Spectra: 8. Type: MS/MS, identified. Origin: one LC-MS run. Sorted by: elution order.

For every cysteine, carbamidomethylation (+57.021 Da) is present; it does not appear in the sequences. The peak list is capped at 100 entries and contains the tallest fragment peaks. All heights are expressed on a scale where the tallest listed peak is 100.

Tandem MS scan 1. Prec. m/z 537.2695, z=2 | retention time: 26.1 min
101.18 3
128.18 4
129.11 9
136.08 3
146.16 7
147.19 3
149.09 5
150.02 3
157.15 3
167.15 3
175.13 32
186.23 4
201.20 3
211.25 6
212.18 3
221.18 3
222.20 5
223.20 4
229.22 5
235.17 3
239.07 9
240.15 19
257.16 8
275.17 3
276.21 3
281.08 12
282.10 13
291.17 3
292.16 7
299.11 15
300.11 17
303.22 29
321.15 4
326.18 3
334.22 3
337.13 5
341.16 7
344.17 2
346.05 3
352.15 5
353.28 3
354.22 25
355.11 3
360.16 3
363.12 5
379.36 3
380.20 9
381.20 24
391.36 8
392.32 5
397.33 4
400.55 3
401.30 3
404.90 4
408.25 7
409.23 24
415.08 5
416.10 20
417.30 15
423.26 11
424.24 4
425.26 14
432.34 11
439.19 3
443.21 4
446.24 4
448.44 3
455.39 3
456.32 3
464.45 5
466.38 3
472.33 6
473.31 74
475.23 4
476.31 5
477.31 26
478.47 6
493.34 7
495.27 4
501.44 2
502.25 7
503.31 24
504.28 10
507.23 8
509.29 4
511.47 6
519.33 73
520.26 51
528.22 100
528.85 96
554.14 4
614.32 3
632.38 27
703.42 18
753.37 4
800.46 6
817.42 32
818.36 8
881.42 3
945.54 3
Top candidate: QQNAEAEKR, 99%
PTMs: none
Molecular formula: C42H72N16O17
Calculated monoisotopic mass: 1072.5261 Da
Fragment assignments: 175.13 = y(1); 303.22 = y(2); 432.34 = y(3); 503.31 = y(4); 632.38 = y(5); 703.42 = y(6); 817.42 = y(7); 409.23 = y(7)++; 945.54 = y(8); 473.31 = y(8)++; 257.16 = b(2); 157.15 = y(1)-H2O; 239.07 = b(2)-H2O; 240.15 = b(2)-NH3; 354.22 = b(3)-NH3; 425.26 = b(4)-NH3; 753.37 = b(7)-H2O; 881.42 = b(8)-H2O; 101.18 = a(1); 229.22 = a(2); 528.22 = p-H2O++; 355.11 = b(3)-NH3 isotope; 504.28 = y(4) isotope; 818.36 = y(7) isotope

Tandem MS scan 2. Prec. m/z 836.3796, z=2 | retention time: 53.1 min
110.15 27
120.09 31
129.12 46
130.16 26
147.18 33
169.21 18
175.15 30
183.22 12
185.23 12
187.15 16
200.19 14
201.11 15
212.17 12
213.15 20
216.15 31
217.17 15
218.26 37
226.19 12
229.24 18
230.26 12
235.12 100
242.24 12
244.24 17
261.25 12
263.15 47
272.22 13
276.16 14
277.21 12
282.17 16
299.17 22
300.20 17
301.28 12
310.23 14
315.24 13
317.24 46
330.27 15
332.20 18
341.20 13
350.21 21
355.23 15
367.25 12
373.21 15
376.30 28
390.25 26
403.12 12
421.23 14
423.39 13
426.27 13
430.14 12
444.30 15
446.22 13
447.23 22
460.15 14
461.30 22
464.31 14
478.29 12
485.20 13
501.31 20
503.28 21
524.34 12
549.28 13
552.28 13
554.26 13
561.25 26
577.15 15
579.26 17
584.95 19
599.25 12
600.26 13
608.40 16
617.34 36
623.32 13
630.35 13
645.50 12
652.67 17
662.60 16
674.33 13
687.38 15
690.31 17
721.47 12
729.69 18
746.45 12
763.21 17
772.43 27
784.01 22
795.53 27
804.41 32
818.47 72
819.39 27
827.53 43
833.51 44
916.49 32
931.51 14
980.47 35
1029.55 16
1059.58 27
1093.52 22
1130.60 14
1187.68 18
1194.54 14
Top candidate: DFSQTLM[Oxidation]SENGEVAK, 99%
PTMs: oxidation on M7
Molecular formula: C69H110N18O28S
Calculated monoisotopic mass: 1670.7458 Da
Fragment assignments: 147.18 = y(1); 218.26 = y(2); 317.24 = y(3); 446.22 = y(4); 503.28 = y(5); 617.34 = y(6); 746.45 = y(7); 833.51 = y(8); 980.47 = y(9); 1093.52 = y(10); 1194.54 = y(11); 263.15 = b(2); 350.21 = b(3); 478.29 = b(4); 579.26 = b(5); 129.12 = y(1)-H2O; 200.19 = y(2)-H2O; 332.20 = b(3)-H2O; 460.15 = b(4)-H2O; 461.30 = b(4)-NH3; 561.25 = b(5)-H2O; 674.33 = b(6)-H2O; 235.12 = a(2); 827.53 = p-H2O++; 120.09 = imm F

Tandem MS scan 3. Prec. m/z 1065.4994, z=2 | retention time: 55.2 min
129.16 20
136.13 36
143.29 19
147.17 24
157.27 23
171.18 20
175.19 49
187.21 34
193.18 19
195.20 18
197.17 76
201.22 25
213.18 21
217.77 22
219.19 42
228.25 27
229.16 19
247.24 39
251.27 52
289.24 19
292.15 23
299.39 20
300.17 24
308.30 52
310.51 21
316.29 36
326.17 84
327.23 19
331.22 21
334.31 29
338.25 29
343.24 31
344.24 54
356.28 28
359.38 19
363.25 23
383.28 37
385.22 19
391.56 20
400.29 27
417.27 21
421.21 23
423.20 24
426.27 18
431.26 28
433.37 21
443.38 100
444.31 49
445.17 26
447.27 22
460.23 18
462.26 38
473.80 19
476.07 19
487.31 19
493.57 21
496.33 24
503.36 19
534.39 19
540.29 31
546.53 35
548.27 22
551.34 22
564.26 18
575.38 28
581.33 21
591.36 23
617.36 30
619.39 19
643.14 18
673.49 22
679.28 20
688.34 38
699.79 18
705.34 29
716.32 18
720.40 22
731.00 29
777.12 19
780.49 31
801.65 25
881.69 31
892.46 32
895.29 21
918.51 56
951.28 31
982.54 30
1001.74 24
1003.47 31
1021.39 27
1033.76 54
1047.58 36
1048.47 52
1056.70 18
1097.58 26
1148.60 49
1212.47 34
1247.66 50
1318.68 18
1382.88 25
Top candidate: LTELGYAAVDDTTTQQTM[Oxidation]R, 99%
PTMs: oxidation on M18
Molecular formula: C88H144N24O35S
Calculated monoisotopic mass: 2128.9947 Da
Fragment assignments: 175.19 = y(1); 423.20 = y(3); 551.34 = y(4); 679.28 = y(5); 780.49 = y(6); 982.54 = y(8); 1097.58 = y(9); 1212.47 = y(10); 344.24 = b(3); 918.51 = b(9); 1148.60 = b(11); 197.17 = b(2)-H2O; 326.17 = b(3)-H2O; 496.33 = b(5)-H2O; 187.21 = a(2); 316.29 = a(3); 720.40 = a(7); 1056.70 = p-H2O++; 136.13 = imm Y

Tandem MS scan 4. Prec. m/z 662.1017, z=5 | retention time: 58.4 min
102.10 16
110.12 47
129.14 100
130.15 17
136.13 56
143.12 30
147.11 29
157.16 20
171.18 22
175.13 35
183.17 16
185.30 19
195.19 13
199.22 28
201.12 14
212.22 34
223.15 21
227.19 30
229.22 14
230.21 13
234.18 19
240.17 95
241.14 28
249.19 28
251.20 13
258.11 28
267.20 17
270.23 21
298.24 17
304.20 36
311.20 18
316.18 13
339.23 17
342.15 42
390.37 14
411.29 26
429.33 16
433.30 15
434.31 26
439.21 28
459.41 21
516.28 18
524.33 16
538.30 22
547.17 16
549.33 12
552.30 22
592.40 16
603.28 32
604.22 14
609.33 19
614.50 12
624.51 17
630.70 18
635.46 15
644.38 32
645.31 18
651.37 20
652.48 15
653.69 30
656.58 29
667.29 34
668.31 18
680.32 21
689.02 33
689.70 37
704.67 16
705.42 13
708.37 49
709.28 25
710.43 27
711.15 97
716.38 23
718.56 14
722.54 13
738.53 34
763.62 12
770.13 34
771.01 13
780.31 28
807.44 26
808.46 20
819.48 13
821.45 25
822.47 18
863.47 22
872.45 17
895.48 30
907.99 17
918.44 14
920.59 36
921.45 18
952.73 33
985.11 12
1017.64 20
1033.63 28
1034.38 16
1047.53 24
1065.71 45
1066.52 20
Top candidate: EQVGDEHIGVIPEDSYYKDQSHLSM[Oxidation]EER, 90%
PTMs: oxidation on M25
Molecular formula: C140H212N38O53S
Calculated monoisotopic mass: 3305.4783 Da
Fragment assignments: 175.13 = y(1); 304.20 = y(2); 433.30 = y(3); 667.29 = y(5); 780.31 = y(6); 770.13 = y(12)++; 952.73 = y(15)++; 1065.71 = y(17)++; 258.11 = b(2); 157.16 = y(1)-H2O; 240.17 = b(2)-H2O; 339.23 = b(3)-H2O; 1047.53 = b(10)-NH3; 102.10 = a(1); 110.12 = imm H; 136.13 = imm Y; 668.31 = y(5) isotope

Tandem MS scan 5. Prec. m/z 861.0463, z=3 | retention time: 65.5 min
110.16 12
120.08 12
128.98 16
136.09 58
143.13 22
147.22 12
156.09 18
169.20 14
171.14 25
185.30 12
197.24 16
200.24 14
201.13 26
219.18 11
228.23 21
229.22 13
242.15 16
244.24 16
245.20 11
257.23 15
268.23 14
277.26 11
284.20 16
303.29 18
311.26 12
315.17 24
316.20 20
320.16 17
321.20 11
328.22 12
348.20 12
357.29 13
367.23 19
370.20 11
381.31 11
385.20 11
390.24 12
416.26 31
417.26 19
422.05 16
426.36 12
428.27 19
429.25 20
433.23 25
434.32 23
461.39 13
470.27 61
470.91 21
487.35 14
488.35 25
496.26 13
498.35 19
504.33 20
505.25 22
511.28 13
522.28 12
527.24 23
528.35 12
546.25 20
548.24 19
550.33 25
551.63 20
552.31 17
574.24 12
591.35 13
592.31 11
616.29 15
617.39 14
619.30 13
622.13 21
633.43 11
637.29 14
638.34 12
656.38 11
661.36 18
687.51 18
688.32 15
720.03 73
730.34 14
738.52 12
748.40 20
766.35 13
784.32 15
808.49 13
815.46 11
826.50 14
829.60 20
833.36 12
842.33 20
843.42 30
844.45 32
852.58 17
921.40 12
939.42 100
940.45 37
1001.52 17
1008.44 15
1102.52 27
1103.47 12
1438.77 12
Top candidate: AAVQQYM[Oxidation]AEVESGVYPGEEHSFH, 99%
PTMs: oxidation on M7
Molecular formula: C113H161N29O39S
Calculated monoisotopic mass: 2580.1227 Da
Fragment assignments: 156.09 = y(1); 303.29 = y(2); 390.24 = y(3); 527.24 = y(4); 656.38 = y(5); 842.33 = y(7); 939.42 = y(8); 1102.52 = y(9); 143.13 = b(2); 242.15 = b(3); 370.20 = b(4); 498.35 = b(5); 661.36 = b(6); 808.49 = b(7); 1008.44 = b(9); 921.40 = y(8)-H2O; 470.27 = y(8)++ or a(5); 110.16 = imm H; 120.08 = imm F; 136.09 = imm Y; 940.45 = y(8) isotope; 1103.47 = y(9) isotope

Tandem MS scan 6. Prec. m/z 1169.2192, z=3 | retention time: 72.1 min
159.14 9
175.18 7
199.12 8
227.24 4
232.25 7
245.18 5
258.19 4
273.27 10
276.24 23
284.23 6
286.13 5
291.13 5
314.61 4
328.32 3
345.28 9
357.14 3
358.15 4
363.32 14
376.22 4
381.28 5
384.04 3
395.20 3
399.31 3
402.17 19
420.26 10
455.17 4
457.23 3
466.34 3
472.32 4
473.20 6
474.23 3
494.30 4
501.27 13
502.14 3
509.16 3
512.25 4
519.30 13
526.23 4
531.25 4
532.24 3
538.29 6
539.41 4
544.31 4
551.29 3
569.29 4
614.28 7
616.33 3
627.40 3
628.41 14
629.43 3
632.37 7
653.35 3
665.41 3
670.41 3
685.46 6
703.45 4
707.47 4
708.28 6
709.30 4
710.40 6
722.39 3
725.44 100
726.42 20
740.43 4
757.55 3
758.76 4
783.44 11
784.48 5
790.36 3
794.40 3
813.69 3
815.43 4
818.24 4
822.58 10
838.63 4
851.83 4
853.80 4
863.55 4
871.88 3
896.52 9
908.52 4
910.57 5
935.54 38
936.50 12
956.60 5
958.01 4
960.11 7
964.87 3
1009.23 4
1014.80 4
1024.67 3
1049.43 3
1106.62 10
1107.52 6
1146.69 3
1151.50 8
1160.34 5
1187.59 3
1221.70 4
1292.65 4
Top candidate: IINTQGRPM[Oxidation]CPDDEVWVADADGNPLPPGEIGR, 99%
PTMs: oxidation on M9
Molecular formula: C149H233N43O51S2
Calculated monoisotopic mass: 3504.6402 Da
Fragment assignments: 175.18 = y(1); 232.25 = y(2); 345.28 = y(3); 531.25 = y(5); 628.41 = y(6); 725.44 = y(7); 363.32 = y(7)++; 935.54 = y(9); 1106.62 = y(11); 1221.70 = y(12); 1292.65 = y(13); 227.24 = b(2); 627.40 = b(6); 783.44 = b(7); 1187.59 = b(10); 822.58 = b(14)++; 707.47 = y(7)-H2O; 863.55 = b(8)-NH3; 199.12 = a(2); 159.14 = imm W; 629.43 = y(6) isotope; 726.42 = y(7) isotope; 784.48 = b(7) isotope; 936.50 = y(9) isotope

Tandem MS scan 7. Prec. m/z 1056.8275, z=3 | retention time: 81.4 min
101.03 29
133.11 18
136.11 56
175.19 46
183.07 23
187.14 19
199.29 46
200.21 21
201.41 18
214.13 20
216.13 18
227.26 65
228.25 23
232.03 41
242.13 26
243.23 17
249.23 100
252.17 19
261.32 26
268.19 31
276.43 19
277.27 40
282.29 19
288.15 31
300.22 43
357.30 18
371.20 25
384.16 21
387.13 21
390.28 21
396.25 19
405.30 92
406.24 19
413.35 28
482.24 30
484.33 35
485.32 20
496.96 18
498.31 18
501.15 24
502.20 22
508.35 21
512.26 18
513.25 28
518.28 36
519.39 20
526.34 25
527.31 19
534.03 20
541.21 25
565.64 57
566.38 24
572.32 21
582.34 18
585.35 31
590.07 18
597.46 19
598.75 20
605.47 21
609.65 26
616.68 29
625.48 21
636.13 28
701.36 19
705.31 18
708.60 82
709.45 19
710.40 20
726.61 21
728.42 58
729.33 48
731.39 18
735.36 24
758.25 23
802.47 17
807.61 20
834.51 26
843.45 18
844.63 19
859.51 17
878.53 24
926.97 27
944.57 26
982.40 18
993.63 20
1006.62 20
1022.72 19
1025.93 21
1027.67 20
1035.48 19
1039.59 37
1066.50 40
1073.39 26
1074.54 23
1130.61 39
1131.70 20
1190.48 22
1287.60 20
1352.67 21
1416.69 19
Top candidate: YLQLCAEQNM[Oxidation]QVCVPSTPAQVYHM[Oxidation]LR, 99%
PTMs: oxidation on M10 and oxidation on M24
Molecular formula: C135H214N38O42S4
Calculated monoisotopic mass: 3167.4661 Da
Fragment assignments: 175.19 = y(1); 288.15 = y(2); 572.32 = y(4); 735.36 = y(5); 834.51 = y(6); 1130.61 = y(9); 708.60 = y(12)++; 758.25 = y(13)++; 807.61 = y(20)+++; 277.27 = b(2); 405.30 = b(3); 518.28 = b(4); 878.53 = b(7); 1006.62 = b(8); 944.57 = y(7)-H2O; 731.39 = b(6)-H2O; 249.23 = a(2); 136.11 = imm Y; 406.24 = b(3) isotope; 1131.70 = y(9) isotope

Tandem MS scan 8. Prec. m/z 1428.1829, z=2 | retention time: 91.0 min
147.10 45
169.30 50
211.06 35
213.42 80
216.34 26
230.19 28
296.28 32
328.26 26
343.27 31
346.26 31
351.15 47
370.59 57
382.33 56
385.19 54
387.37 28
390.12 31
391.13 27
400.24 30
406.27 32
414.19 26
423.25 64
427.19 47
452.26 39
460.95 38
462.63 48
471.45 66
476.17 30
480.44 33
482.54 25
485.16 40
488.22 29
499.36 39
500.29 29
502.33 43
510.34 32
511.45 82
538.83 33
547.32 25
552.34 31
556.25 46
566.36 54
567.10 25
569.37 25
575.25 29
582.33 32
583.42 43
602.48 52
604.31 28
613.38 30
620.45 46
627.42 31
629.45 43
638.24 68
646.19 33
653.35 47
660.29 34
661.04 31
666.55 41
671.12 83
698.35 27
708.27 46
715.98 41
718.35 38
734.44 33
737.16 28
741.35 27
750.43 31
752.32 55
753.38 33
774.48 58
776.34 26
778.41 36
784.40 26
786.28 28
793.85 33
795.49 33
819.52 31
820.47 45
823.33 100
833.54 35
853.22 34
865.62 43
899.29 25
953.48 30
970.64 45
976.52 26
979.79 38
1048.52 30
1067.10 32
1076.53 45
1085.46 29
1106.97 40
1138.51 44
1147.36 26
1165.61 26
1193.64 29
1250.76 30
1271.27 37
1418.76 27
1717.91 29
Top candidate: AARPDIQISSDFIVGFPGETTDDFEK, 90%
PTMs: none
Molecular formula: C127H191N31O44
Calculated monoisotopic mass: 2854.3661 Da
Fragment assignments: 147.10 = y(1); 423.25 = y(3); 653.35 = y(5); 1138.51 = y(10); 752.32 = b(7); 865.62 = b(8); 1717.91 = b(16); 734.44 = b(7)-H2O; 753.38 = b(7) isotope

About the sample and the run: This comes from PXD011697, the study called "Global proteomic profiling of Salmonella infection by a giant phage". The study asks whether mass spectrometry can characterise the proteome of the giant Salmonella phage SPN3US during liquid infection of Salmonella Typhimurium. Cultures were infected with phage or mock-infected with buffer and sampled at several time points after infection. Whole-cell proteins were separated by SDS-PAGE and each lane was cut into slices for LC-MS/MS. The peptides result from digestion with trypsin. Note that the instrument was Orbitrap Fusion Lumos. Fragments were measured at unit resolution, so match them within 0.5 m/z.